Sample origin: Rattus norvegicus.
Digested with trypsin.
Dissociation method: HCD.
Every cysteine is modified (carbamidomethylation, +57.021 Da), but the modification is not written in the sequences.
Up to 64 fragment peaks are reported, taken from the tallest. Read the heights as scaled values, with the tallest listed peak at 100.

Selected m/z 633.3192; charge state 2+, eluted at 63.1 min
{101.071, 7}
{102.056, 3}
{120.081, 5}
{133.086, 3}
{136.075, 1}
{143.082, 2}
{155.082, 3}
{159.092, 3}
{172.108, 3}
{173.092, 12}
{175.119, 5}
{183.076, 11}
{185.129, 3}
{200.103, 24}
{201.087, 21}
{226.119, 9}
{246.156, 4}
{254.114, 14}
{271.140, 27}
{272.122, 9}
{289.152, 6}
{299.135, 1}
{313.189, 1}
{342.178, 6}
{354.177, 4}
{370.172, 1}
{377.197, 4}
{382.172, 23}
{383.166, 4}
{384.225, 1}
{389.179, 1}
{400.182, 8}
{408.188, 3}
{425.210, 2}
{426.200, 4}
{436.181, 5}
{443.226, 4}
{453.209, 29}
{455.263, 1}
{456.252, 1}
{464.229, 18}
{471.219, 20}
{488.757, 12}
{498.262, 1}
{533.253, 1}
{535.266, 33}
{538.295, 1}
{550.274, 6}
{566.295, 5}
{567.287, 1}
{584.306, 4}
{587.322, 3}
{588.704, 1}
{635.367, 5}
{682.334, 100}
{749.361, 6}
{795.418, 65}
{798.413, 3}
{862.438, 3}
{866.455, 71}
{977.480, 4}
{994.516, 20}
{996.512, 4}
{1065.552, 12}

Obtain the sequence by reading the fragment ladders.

With m/z 633.3192 and charge 2+, the precursor has a neutral mass of 1264.624 Da.

Series: y; read from: C-terminus; start: water plus a proton (19.018):
y1 175.119: +156.101 = R
y2 246.156: +71.037 = A
y3 377.197: +131.041 = M
y4 464.229: +87.032 = S
y5 535.266: +71.037 = A
y6 682.334: +147.068 = F
y7 795.418: +113.084 = L/I
y8 866.455: +71.037 = A
y9 994.516: +128.061 = Q
y10 1065.552: +71.036 = A
Step from the last y ion to MH+: 200.08 = a gap that could be A + E

b ladder as read from the N-terminus, with a proton (1.007) as the base:
b2 201.087: +200.080 = a gap that could be A + E
b3 272.122: +71.035 = A
b4 400.182: +128.060 = Q
b5 471.219: +71.037 = A
b6 584.306: +113.087 = L/I

Reading, N- to C-terminus: <gap 200.080>AQALFASMAR (unresolved stretches are given as masses). L stands for leucine or isoleucine, which have the same mass.

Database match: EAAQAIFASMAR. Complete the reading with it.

200.080 = EA (calculated 200.080)
Peptide mass: 1264.623 Da (calculated).

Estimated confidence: 99%
Fragment assignments: 101.07 [imm. Q]; 102.06 [a1]; 120.08 [imm. F]; 143.08 [internal-AA]; 172.11 [internal-AQ-CO]; 173.09 [a2]; 175.12 [y1]; 183.08 [b2-H2O]; 185.13 [internal-AI]; 200.10 [internal-AQ]; 201.09 [b2]; 246.16 [y2]; 254.11 [b3-H2O]; 271.14 [internal-AAQ]; 272.12 [b3]; 313.19 [internal-QAI]; 342.18 [internal-AAQA]; 377.20 [y3]; 382.17 [b4-H2O]; 384.23 [internal-AQAI]; 400.18 [b4]; 443.23 [a5]; 453.21 [b5-H2O]; 464.23 [y4]; 471.22 [b5]; 488.76 [y9-H2O 2+]; 535.27 [y5]; 566.30 [b6-H2O]; 584.31 [b6]; 682.33 [y6]; 795.42 [y7]; 866.46 [y8]; 977.48 [y9-NH3]; 994.52 [y9]; 1065.55 [y10]